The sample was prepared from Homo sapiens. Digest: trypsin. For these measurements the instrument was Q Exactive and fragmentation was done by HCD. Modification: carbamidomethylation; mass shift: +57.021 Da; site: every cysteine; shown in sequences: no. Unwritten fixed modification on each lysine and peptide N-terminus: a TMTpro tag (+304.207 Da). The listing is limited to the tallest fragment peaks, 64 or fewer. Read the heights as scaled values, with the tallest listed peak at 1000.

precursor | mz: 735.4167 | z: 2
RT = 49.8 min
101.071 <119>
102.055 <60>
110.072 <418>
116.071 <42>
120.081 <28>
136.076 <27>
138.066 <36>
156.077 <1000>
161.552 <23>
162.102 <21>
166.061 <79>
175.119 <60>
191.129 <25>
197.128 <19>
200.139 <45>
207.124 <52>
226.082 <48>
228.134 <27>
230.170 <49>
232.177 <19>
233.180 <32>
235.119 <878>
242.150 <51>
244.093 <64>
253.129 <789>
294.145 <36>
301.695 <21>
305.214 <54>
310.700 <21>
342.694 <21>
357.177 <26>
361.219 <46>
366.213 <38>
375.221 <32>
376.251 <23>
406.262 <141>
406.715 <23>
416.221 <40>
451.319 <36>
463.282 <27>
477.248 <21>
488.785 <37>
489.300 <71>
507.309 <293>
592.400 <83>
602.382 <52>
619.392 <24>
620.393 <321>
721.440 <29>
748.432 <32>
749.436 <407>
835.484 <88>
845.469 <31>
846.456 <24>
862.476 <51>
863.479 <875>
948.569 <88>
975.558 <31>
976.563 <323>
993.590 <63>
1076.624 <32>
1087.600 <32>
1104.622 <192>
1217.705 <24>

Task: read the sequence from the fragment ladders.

The neutral mass calculated from the precursor m/z 735.4167 and charge 2+ is 1468.819 Da.

Stepping through the y ions from the C-terminus, beginning from water plus a proton (19.018):
y1 156.077: +137.059 = H
y2 253.129: +97.052 = P
y3 366.213: +113.084 = L/I
From the last y ion to the whole peptide (MH+): 1103.61 = a stretch of undetermined residues

b fragments, read from the N-terminus, starting with one proton (1.007):
b1 406.262: +405.255 = T with the terminal +304.21
b2 507.309: +101.047 = T
b3 620.393: +113.084 = L/I
b4 749.436: +129.043 = E
b5 863.479: +114.043 = N
b6 976.563: +113.084 = L/I
b7 1104.622: +128.059 = Q
b8 1217.705: +113.083 = L/I
Remaining mass between the last b ion and MH+ - H2O: 234.11 = a gap that fits A + Y, or F + S, or H + P (order open)

For the matched peptide, TTIENIQLPH, the calculated mass is 1468.821 Da. The mass differences alone cannot distinguish L from I.

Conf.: 0.99
Peak labels: 156.077 = y1, 253.129 = y2, 366.213 = y3, 406.262 = b1, 507.309 = b2, 620.393 = b3, 749.436 = b4, 863.479 = b5, 976.563 = b6, 1104.622 = b7, 1217.705 = b8, 138.066 = y1-H2O, 235.119 = y2-H2O, 477.248 = y4-NH3, 489.300 = b2-H2O, 602.382 = b3-H2O, 845.469 = b5-H2O, 846.456 = b5-NH3, 1087.600 = b7-NH3, 592.400 = a3, 721.440 = a4, 835.484 = a5, 948.569 = a6, 1076.624 = a7, 200.139 = int(NI-CO), 226.082 = int(EN-H2O), 228.134 = int(NI), 242.150 = int(IQ), 244.093 = int(EN), 357.177 = int(IEN), 101.071 = Q immonium, 102.055 = E immonium, 110.072 = H immonium, 305.214 = intact tag